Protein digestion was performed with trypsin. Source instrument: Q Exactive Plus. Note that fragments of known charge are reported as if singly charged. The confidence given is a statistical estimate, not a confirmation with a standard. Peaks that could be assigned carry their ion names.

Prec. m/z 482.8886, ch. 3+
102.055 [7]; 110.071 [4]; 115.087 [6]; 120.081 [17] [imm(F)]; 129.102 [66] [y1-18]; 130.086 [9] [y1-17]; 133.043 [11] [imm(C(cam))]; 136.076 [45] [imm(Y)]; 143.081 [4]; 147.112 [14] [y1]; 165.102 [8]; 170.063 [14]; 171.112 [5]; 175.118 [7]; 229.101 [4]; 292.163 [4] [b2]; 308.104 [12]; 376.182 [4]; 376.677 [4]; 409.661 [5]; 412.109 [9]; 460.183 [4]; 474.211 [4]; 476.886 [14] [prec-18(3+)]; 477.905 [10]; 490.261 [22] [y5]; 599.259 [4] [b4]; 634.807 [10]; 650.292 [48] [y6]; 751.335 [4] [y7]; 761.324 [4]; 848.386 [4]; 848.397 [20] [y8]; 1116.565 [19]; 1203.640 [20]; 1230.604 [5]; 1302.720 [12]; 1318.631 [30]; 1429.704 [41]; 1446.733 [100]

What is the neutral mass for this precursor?
1445.644 Da. Working: subtract the proton mass 1.00728 from the m/z, then multiply by 3.

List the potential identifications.
1) YKFC[Carbamidomethyl]PTC[Carbamidomethyl]GNATK 0.99